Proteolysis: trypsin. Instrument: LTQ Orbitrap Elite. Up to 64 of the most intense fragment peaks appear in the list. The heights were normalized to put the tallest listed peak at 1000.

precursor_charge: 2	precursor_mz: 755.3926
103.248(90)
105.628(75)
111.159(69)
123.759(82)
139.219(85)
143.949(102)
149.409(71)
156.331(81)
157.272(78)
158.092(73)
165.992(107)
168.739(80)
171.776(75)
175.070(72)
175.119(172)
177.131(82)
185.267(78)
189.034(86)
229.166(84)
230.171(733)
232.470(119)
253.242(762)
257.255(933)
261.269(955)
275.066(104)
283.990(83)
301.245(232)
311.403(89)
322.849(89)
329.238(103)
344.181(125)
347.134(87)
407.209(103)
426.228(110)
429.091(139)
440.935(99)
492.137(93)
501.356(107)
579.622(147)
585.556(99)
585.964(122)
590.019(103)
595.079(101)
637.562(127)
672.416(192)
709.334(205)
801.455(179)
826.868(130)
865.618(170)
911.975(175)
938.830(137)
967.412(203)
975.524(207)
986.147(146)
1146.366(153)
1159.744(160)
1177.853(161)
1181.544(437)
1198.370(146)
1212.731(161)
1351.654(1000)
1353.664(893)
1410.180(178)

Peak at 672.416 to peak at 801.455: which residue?
Here the gap is 129.039, a match for glutamate (E) with its residue mass of 129.043.

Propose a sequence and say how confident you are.
[TMT6plex]-VTLEESSQMTR
Confidence: 99%
Other contenders: none in contention

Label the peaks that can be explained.
230.17 is intact tag; 1181.54 is y10; 301.25 is a1; 975.52 is b7; 709.33 is y6; 967.41 is y8; 672.42 is b4; 801.46 is b5; 175.12 is y1; 329.24 is b1; 407.21 is y3; 158.09 is y1-NH3

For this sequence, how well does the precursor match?
m/z calculated: 755.3927. Resulting error: -0.1 ppm.

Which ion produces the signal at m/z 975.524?
m/z 975.524 represents b7, namely the first 7 residues (VTLEESS), charge 1+.